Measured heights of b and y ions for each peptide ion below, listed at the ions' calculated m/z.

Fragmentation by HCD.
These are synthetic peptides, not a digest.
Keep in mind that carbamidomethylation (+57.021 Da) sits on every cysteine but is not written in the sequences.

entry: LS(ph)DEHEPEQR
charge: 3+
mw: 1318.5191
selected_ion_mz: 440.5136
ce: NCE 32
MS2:
175.119 | 80 <y1>; 265.140 | 70 <y4++>; 303.178 | 260 <y2>;
331.613 | 20 <b5++>; 398.191 | 200 <y6++>; 432.220 | 60 <y3>;
462.712 | 80 <y7++>; 520.226 | 30 <y8++>; 529.273 | 999 <y4>;
603.725 | 20 <y9++>; 658.315 | 300 <y5>; 795.374 | 70 <y6>
//

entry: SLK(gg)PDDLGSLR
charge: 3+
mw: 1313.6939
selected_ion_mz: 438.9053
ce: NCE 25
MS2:
175.119 | 30 <y1>; 201.123 | 110 <b2>; 273.174 | 50 <y5++>;
288.203 | 30 <y2>; 328.174 | 20 <b5++>; 375.235 | 90 <y3>;
385.688 | 20 <b6++>; 432.257 | 999 <y4>; 436.727 | 210 <y8++>;
442.230 | 20 <b7++>; 443.261 | 340 <b3>; 545.341 | 110 <y5>;
557.796 | 340 <y9++>; 655.341 | 60 <b5>; 660.367 | 60 <y6>;
770.368 | 200 <b6>; 775.394 | 40 <y7>; 872.447 | 60 <y8>
//

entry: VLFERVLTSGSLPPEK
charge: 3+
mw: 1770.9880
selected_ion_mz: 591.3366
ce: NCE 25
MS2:
147.113 | 17 <y1>; 213.160 | 155 <b2>; 470.261 | 155 <y4>;
670.377 | 17 <y6>; 706.891 | 86 <y13++>; 727.398 | 69 <y7>;
744.440 | 52 <b6>; 780.425 | 999 <y14++>; 814.430 | 69 <y8>;
836.967 | 190 <y15++>; 857.524 | 52 <b7>; 915.478 | 69 <y9>;
958.572 | 17 <b8>
//

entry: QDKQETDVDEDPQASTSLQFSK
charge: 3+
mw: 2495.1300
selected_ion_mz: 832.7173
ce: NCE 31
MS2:
147.113 | 160 <y1>; 234.145 | 190 <y2>; 244.093 | 40 <b2>;
372.188 | 60 <b3>; 381.213 | 260 <y3>; 423.185 | 40 <b7++>;
500.246 | 60 <b4>; 509.272 | 170 <y4>; 530.233 | 40 <b9++>;
597.312 | 999 <y11++>; 622.356 | 120 <y5>; 629.289 | 110 <b5>;
652.268 | 100 <b11++>; 709.388 | 250 <y6>; 730.337 | 40 <b6>;
810.436 | 280 <y7>; 845.364 | 150 <b7>; 897.468 | 689 <y8>;
944.432 | 100 <b8>; 968.505 | 759 <y9>; 1059.459 | 60 <b9>;
1096.563 | 170 <y10>; 1188.501 | 40 <b10>; 1193.616 | 529 <y11>;
1303.528 | 360 <b11>; 1308.643 | 90 <y12>
//

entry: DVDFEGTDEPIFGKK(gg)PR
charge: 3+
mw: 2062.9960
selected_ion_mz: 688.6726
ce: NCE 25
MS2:
175.119 | 40 <y1>; 215.103 | 240 <b2>; 272.172 | 50 <y2>;
330.130 | 330 <b3>; 477.198 | 50 <b4>; 514.310 | 50 <y3>;
528.819 | 150 <y8++>; 593.341 | 70 <y9++>; 606.241 | 60 <b5>;
650.854 | 80 <y10++>; 699.426 | 50 <y5>; 701.378 | 140 <y11++>;
729.889 | 879 <y12++>; 794.410 | 759 <y13++>; 846.494 | 60 <y6>;
867.944 | 460 <y14++>; 925.458 | 999 <y15++>; 974.992 | 20 <y16++>;
1056.631 | 120 <y8>; 1185.674 | 20 <y9>
//

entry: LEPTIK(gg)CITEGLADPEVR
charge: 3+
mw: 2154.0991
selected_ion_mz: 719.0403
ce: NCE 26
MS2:
175.119 | 30 <y1>; 243.134 | 410 <b2>; 250.645 | 20 <y4++>;
274.187 | 50 <y2>; 308.158 | 10 <y5++>; 400.219 | 80 <y7++>;
428.730 | 20 <y8++>; 441.234 | 20 <b4>; 493.251 | 20 <y9++>;
500.283 | 589 <y4>; 543.775 | 40 <y10++>; 554.318 | 100 <b5>;
585.813 | 10 <b9++>; 600.317 | 160 <y11++>; 615.310 | 300 <y5>;
650.334 | 50 <b10++>; 678.845 | 20 <b11++>; 686.347 | 529 <y6>;
796.456 | 20 <b6>; 799.431 | 140 <y7>; 801.401 | 110 <y13++>;
856.452 | 380 <y8>; 857.943 | 60 <y14++>; 908.467 | 40 <y15++>;
956.993 | 999 <y16++>; 985.495 | 170 <y9>; 1021.515 | 20 <y17++>;
1069.571 | 20 <b8>; 1086.543 | 140 <y10>; 1199.627 | 30 <y11>;
1299.661 | 20 <b10>; 1359.657 | 30 <y12>
//

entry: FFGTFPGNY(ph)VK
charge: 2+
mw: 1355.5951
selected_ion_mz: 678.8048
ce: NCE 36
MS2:
147.113 | 120 <y1>; 295.144 | 200 <b2>; 352.166 | 80 <b3>;
379.168 | 110 <y6++>; 453.213 | 20 <b4>; 489.211 | 90 <y3>;
503.226 | 20 <y8++>; 603.254 | 80 <y4>; 660.275 | 190 <y5>;
757.328 | 999 <y6>; 904.396 | 100 <y7>; 1005.444 | 30 <y8>;
1062.466 | 90 <y9>
//

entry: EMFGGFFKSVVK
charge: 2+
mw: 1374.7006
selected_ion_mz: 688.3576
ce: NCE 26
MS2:
147.113 | 340 <y1>; 246.181 | 230 <y2>; 261.090 | 420 <b2>;
345.250 | 20 <y3>; 408.159 | 80 <b3>; 432.282 | 100 <y4>;
484.782 | 160 <y9++>; 516.236 | 20 <b9++>; 522.202 | 20 <b5>;
558.316 | 999 <y10++>; 560.377 | 70 <y5>; 623.836 | 340 <y11++>;
669.270 | 30 <b6>; 707.445 | 180 <y6>; 816.339 | 20 <b7>;
854.513 | 110 <y7>; 911.535 | 210 <y8>; 968.556 | 719 <y9>;
1031.465 | 30 <b9>; 1115.625 | 609 <y10>; 1130.534 | 120 <b10>;
1229.602 | 190 <b11>
//